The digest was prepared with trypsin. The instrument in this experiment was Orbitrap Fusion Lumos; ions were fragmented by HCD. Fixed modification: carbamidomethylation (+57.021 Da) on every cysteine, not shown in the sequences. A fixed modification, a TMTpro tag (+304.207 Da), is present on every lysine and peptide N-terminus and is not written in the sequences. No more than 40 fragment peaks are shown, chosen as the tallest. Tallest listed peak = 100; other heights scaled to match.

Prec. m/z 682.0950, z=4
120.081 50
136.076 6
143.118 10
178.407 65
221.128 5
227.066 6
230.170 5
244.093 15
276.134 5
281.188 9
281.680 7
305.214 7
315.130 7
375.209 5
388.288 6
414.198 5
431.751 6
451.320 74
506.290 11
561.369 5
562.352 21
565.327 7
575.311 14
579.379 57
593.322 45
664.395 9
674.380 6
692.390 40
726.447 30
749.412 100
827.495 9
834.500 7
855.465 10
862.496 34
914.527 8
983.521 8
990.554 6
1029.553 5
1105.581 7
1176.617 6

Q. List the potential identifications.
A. SNSVGIQDAFNDGSDSTFQK
Certainty: near certain, 99%
Other contenders: -

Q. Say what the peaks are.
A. {"y1+": 451.32, "y2+": 579.38, "y3+": 726.45, "y4+": 827.50, "y5+": 914.53, "y6+": 1029.55, "b2+": 506.29, "b3+": 593.32, "b4+": 692.39, "b5+": 749.41, "b6+": 862.50, "b7+": 990.55, "b8+": 1105.58, "b9+": 1176.62, "y2-H2O+": 561.37, "y2-NH3+": 562.35, "y2-NH3++": 281.68, "b3-H2O+": 575.31, "b4-H2O+": 674.38, "a3+": 565.33, "a4+": 664.40, "a6+": 834.50, "int(QD)": 244.09, "int(FQ)": 276.13, "int(QDA)": 315.13, "int(GIQD)": 414.20, "Imm-F": 120.08, "cleaved tag": 305.21}